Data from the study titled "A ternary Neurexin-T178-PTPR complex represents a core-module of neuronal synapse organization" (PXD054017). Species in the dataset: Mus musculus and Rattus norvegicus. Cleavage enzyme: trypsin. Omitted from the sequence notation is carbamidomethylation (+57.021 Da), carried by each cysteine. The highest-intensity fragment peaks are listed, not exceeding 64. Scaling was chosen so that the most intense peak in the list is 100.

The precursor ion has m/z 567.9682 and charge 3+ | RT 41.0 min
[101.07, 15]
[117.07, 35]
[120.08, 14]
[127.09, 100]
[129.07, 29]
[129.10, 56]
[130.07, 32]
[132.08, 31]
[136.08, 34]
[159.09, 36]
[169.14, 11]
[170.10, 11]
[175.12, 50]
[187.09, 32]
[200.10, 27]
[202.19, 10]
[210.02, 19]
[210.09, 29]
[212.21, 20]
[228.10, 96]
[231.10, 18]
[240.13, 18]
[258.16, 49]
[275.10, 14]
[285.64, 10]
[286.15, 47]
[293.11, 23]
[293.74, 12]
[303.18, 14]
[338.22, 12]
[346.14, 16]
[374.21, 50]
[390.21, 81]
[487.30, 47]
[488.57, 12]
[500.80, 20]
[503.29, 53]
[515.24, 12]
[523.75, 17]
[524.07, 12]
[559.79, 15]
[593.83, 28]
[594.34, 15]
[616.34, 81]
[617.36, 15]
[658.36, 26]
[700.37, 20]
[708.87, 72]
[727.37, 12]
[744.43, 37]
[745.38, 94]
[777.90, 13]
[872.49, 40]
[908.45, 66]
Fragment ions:
| m/z | ion |
|---|---|
| 175.12 | y1 +R |
| 390.21 | y4 +GTG |
| 503.29 | y5 +L |
| 744.43 | y7 +QL |
| 872.49 | y8 +Q |
| 500.80 | y9^2 +K |
| 593.83 | y11^2 +GE |
| 658.36 | y12^2 +E |
| 708.87 | y13^2 +T |
| 286.15 | b2 +VW |
| 700.37 | y13-NH3^2 |
| 727.37 | b13-NH3^2 |
| 258.16 | a2 |
| 101.07 | Imm-Q |
| 159.09 | Imm-W |
Putative peptide: VWTEGEKQQLLGTGR
ID confidence: 99%
PTMs: none; Formula: C74H120N22O24; Calculated mass: 1700.8846 Da; Precursor error: -1.1 ppm; Backbone bonds with an ion: 9 of 14; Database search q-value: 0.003; Measured neutral mass: 1700.883 Da